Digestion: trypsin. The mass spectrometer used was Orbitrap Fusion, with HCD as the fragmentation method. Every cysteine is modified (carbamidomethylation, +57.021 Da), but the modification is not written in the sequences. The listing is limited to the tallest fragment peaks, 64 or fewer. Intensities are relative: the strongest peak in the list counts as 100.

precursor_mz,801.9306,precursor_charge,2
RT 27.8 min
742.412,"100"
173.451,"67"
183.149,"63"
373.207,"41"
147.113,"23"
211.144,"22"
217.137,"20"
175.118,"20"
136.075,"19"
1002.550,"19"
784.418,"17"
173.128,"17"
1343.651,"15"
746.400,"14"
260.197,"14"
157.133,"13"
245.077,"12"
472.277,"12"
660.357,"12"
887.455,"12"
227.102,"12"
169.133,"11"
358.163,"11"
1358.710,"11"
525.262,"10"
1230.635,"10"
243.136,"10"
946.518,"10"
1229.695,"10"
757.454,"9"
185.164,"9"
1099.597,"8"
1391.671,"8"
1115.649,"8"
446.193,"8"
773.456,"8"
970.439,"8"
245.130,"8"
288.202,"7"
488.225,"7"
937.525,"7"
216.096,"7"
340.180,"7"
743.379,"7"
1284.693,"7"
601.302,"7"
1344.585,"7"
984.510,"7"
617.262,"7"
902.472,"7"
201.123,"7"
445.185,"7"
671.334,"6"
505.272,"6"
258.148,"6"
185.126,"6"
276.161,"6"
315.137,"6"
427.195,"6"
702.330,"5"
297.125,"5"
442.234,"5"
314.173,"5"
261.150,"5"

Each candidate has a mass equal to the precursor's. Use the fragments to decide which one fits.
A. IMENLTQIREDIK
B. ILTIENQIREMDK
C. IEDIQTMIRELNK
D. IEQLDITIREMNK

Final answer: A, IMENLTQIREDIK. Totals of matched b and y ions: 13 for A, 1 for B, 3 for C and 2 for D.

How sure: almost certain, 99%
Fragment matches:
147.113  y1
217.137  a2
1002.550  y8
1343.651  b11
260.197  y2
660.357  y5
1358.710  y11
1229.695  y10
1099.597  b9
1115.649  y9
773.456  y6
245.130  b2
488.225  b4
601.302  b5